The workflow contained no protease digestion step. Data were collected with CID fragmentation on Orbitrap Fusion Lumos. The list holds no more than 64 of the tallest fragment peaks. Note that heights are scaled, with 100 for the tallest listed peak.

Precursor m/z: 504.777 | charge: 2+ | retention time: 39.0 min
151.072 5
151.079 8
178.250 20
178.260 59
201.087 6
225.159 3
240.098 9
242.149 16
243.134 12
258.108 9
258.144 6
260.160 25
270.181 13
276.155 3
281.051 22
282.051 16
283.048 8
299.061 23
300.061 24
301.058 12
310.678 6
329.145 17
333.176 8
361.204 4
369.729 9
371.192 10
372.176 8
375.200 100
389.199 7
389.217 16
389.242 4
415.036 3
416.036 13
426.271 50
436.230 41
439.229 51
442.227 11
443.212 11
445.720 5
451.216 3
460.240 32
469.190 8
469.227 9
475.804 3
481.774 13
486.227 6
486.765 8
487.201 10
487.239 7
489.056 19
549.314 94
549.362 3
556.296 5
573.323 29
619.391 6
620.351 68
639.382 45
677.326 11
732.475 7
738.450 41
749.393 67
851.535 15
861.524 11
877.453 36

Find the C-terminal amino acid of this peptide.
The residue is leucine or isoleucine (L/I).

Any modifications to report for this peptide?
No modification to report.

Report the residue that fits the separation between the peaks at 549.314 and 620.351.
The gap comes to 71.037. The residue that fits is alanine (A), residue mass 71.037.

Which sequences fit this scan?
HQAVIAEQL [0.99]

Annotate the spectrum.
int AE	201.087
int EQ-H2O	240.098
y2-H2O+	242.149
y2-NH3+	243.134
int EQ	258.108
y2+	260.160
b6++	310.678
int AEQ	329.145
y3-H2O+	371.192
y3-NH3+	372.176
b7++	375.200
y3+	389.199
b4+	436.230
b8++	439.229
y4-H2O+	442.227
y4-NH3+	443.212
y4+	460.240
b5+	549.314
y5-NH3+	556.296
y5+	573.323
b6+	620.351
b7+	749.393
b8+	877.453
Further peaks fit a co-eluting peptide: GVIVHIIEK, charge 2, m/z 504.32; its peaks: b3+ 270.181, y2+ 276.155, y3+ 389.242, b6+ 619.391, y5+ 639.382, b7+ 732.475, y6+ 738.450, y7+ 851.535, b8+ 861.524